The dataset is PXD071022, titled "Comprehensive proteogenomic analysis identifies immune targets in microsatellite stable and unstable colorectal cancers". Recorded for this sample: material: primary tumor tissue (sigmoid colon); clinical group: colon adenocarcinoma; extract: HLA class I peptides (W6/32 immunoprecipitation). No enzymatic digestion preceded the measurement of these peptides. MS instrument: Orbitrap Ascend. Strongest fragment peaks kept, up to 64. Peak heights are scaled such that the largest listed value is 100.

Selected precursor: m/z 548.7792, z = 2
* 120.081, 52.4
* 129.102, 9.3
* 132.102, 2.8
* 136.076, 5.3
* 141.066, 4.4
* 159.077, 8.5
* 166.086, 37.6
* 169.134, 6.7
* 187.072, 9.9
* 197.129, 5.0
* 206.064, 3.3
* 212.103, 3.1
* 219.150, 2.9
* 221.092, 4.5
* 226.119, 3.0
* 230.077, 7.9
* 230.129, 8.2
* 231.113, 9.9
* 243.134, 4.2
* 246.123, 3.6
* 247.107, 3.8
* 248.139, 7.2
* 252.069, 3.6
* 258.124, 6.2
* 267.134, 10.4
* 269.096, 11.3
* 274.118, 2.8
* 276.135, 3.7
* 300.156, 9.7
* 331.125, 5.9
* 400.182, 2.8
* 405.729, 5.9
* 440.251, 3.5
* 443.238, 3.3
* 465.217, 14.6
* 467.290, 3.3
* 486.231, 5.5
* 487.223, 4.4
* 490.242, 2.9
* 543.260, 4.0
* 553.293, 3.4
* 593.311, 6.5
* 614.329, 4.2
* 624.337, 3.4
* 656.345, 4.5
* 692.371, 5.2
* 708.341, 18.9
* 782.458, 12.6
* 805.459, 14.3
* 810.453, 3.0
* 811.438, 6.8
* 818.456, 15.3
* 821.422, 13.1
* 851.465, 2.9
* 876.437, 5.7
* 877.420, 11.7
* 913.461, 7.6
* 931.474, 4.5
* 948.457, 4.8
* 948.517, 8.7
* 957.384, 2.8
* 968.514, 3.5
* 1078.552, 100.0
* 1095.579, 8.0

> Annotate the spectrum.
166.086 is y1 +F; 269.096 is y2 +C; 465.217 is y4 +PV; 593.311 is y5 +K; 708.341 is y6 +D; 821.422 is y7 +I; 276.135 is b2 +QF; 931.474 is b8; 258.124 is b2-18; 486.231 is b4-18; 487.223 is b4-17; 614.329 is b5-18; 810.453 is b7-18; 811.438 is b7-17; 405.729 is b7-18^2; 913.461 is b8-18; 248.139 is a2; 440.251 is int DKPV; 120.081 is F immonium

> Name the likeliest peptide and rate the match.
QFIDKPVCF
Probability: 99%

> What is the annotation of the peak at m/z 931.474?
The ion b8 accounts for m/z 931.474: the first 8 residues (QFIDKPVC), charge 1+.

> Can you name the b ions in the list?
b2 and b8.